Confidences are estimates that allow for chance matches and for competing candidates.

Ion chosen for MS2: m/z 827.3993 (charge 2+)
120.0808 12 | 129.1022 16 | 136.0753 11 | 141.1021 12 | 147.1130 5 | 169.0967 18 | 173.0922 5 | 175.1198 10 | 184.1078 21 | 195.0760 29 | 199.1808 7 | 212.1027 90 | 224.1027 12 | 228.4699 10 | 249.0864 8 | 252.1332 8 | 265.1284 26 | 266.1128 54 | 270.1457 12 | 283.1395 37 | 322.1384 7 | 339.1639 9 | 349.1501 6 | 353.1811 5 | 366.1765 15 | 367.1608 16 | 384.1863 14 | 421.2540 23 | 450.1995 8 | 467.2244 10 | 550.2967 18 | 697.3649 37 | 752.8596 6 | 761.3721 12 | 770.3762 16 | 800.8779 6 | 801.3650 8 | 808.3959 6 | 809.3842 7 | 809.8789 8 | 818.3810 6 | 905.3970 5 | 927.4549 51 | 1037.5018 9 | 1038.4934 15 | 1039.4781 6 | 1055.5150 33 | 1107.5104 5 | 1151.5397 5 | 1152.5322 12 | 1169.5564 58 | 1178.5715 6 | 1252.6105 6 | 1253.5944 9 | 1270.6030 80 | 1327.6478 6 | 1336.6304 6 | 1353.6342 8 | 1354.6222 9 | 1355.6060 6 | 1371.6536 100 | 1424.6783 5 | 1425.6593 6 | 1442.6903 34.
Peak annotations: 421.2540 = y3, 550.2967 = y4, 697.3649 = y5, 927.4549 = y7, 1055.5150 = y8, 1169.5564 = y9, 1270.6030 = y10, 1371.6536 = y11, 1442.6903 = y12, 770.3762 = y13(2+), 212.1027 = b2, 283.1395 = b3, 384.1863 = b4, 808.3959 = y6-H2O, 809.3842 = y6-NH3, 1037.5018 = y8-H2O, 1038.4934 = y8-NH3, 1151.5397 = y9-H2O, 1152.5322 = y9-NH3, 1353.6342 = y11-H2O, 1354.6222 = y11-NH3, 1424.6783 = y12-H2O, 1425.6593 = y12-NH3, 761.3721 = y13-H2O(2+), 195.0760 = b2-NH3, 265.1284 = b3-H2O, 266.1128 = b3-NH3, 366.1765 = b4-H2O, 367.1608 = b4-NH3, 467.2244 = b5-H2O, 184.1078 = a2, 141.1021 = internal-PA-CO, 169.0967 = internal-PA, 173.0922 = internal-AT, 252.1332 = internal-PAT-H2O, 270.1457 = internal-PAT, 120.0808 = immonium F
Proposed peptide: NPATTNQTEFERVF (almost certain)
Modified residues: none | Elemental formula: C72H108N20O25 | Explained intensity: 82% | Bond coverage: 10 of 13 | Protein: Cyclin-dependent kinase 9 (CDK9, P50750) | Organism: Homo sapiens | Measured neutral mass: 1652.784 Da | Stretches of unproven order: T8-E9, R12-F14

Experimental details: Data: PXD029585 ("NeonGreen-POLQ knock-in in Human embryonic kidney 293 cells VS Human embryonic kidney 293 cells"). The material is from Homo sapiens. Sample details: strain: HEK-293T; material: nuclear extract; extract: mNeonGreen-Trap immunoprecipitation. The peptides result from digestion with trypsin. The spectra come from Orbitrap Exploris 480, and fragmentation was by HCD.